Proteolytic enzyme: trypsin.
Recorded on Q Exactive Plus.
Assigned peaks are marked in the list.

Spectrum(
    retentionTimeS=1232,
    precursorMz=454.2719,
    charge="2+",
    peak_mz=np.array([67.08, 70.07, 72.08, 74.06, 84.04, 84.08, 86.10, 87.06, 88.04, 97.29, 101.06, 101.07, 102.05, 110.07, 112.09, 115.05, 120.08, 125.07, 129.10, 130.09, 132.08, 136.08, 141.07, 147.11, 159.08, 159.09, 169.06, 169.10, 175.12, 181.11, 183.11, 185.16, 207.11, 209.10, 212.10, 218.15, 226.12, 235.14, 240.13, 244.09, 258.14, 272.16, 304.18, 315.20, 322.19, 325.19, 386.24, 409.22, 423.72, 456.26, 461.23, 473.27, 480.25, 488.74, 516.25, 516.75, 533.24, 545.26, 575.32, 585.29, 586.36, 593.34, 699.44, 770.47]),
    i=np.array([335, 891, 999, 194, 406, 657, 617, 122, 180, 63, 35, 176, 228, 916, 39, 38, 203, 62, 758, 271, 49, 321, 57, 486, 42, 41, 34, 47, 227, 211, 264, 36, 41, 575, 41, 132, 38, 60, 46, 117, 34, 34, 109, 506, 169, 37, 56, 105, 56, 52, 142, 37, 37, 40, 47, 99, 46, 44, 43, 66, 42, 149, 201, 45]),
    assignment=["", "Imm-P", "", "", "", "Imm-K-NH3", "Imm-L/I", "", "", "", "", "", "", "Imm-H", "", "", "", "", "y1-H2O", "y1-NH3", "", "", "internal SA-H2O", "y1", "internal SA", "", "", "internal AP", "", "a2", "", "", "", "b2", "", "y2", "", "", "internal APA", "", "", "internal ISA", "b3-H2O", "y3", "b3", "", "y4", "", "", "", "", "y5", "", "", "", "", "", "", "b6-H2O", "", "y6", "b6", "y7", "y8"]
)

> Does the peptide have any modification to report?
No modifications to list.

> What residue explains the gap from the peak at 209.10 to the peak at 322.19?
Taking the difference yields 113.09, in agreement with leucine or isoleucine (L/I), residue mass 113.08.

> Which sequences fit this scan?
HAIISAPAK [0.99]

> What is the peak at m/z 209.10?
mz=209.10; ion=b2; description=the first 2 residues (HA), charge 1+

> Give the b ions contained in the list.
b2, b3 and b6.